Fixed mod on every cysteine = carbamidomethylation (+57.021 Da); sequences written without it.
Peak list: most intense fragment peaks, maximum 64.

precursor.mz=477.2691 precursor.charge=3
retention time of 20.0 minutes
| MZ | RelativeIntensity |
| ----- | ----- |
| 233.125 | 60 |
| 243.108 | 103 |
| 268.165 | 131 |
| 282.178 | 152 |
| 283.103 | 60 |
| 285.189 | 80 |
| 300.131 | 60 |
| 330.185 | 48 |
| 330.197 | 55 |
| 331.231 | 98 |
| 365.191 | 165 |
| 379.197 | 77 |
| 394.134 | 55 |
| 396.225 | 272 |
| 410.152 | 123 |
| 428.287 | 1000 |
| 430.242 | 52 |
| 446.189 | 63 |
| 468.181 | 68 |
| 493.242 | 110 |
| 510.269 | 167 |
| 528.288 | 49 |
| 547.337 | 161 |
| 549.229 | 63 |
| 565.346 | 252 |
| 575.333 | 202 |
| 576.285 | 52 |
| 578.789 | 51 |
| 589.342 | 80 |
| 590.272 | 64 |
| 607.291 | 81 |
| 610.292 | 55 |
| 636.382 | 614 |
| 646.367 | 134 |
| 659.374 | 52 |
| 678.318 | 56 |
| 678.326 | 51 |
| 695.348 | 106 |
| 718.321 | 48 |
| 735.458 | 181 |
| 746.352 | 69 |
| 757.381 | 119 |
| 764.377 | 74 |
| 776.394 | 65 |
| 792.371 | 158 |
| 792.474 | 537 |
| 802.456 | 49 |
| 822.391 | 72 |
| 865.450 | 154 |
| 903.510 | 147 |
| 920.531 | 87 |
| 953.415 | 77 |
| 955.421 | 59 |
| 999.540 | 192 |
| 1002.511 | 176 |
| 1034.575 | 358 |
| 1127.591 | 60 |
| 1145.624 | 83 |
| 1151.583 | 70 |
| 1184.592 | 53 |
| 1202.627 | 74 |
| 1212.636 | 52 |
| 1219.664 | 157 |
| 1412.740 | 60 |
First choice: PIGQNQGVAHPLAK, probability 99%
Modifications: none; Chemical formula: C63H104N20O18; Explained intensity: 61%; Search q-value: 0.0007; Protein match: Acyl-CoA dehydrogenase (CCNA_02413, A0A0H3CC12); Taxon: Caulobacter vibrioides; Observed mass: 1428.785 Da; Residues the ladder does not order: P1-I2, A13-K14
Peak annotations:
243.108	int(QN)
268.165	b3
300.131	int(GQN)
331.231	y3
365.191	int(GVAH)
379.197	b4-NH3
396.225	b4
428.287	y4
493.242	b5-NH3
510.269	b5
565.346	y5
636.382	y6
678.318	b7-NH3
695.348	b7
735.458	y7
792.474	y8
865.450	b9
903.510	y9-NH3
920.531	y9
1002.511	b10
1034.575	y10
1202.627	y12-NH3
1212.636	b12
1219.664	y12

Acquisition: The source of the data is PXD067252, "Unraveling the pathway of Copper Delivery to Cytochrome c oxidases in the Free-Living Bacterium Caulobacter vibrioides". The sample material stems from Caulobacter vibrioides NA1000. Peptides were generated by digestion with trypsin. The instrument used was timsTOF Pro.